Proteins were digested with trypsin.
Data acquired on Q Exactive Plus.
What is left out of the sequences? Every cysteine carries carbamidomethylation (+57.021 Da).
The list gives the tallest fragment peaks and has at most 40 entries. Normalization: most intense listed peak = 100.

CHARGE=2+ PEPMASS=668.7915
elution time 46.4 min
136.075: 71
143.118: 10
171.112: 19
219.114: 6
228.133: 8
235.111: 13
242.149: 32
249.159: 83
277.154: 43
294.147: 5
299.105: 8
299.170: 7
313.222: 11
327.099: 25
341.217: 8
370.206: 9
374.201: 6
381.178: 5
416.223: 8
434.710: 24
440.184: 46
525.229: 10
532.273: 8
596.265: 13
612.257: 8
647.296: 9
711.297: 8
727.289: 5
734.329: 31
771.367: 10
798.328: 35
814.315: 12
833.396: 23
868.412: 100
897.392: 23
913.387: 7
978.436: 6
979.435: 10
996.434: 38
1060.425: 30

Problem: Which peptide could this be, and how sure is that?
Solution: LYM(diox)VSDASGSM(ox)K
Reliability: 90%
Lower-ranked matches: nothing close

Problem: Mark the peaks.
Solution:
136.075	Y immonium
249.159	a2
277.154	b2
294.147	y2
299.105	int(YM(diox)-CO)
327.099	int(YM(diox))
374.201	y4-CH4SO
381.178	y3
440.184	b3
525.229	y5
532.273	y6-CH4SO
596.265	y6
647.296	y7-CH4SO
711.297	y7
734.329	y8-CH4SO
798.328	y8
833.396	y9-CH4SO
897.392	y9
1060.425	y10

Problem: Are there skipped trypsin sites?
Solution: No site was missed.

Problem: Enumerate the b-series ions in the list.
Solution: b2 and b3.

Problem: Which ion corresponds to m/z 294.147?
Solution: m/z 294.147 = y2; the last 2 residues (MK), charge 1+.

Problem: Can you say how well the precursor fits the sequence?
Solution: The calculated m/z comes out at 668.7916, for an error of -0.2 ppm.